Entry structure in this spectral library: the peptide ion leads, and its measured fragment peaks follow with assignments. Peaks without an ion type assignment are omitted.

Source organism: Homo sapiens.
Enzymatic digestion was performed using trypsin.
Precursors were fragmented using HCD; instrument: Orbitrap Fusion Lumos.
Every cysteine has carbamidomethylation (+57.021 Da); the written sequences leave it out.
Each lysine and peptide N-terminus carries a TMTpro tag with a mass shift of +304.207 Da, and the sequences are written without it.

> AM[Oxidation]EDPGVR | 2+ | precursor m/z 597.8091
175.119	6	y1
254.150	1	internal-PGV
348.257	1	a1
376.252	4	b1
410.251	1	y4-H2O
411.235	6	y4-NH3
428.261	100	y4
543.288	1	y5
565.810	19	prec-CH4SO++
588.331	2	b3-CH4SO
703.358	40	b4-CH4SO
767.356	15	b4
857.432	1	b6-CH4SO
921.430	1	b6
Match probability: 99%

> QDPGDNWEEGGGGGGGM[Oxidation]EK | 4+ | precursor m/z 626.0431
159.092	53	imm(W)
270.108	11	internal-DPG
281.680	4	y2-H2O++
305.215	6	whole tag
332.204	5	y3-CH4SO++
364.203	7	y3++
384.152	10	internal-PGDN
433.274	17	b1
446.247	4	y7-CH4SO++
449.735	4	y6++
451.321	58	y1
474.758	4	y8-CH4SO++
478.246	5	y7++
506.757	5	y8++
531.779	7	y10-CH4SO++
548.301	100	b2
554.773	4	y10-H2O++
562.353	13	y2-H2O
563.778	7	y10++
570.231	4	internal-PGDNW
580.363	56	y2
663.400	5	y3-CH4SO
702.374	10	b4
720.421	6	y4-CH4SO
727.398	6	y3
777.442	6	y5-CH4SO
784.420	8	y4
817.401	30	b5
841.441	7	y5
898.462	5	y6
931.443	56	b6
Match probability: 99%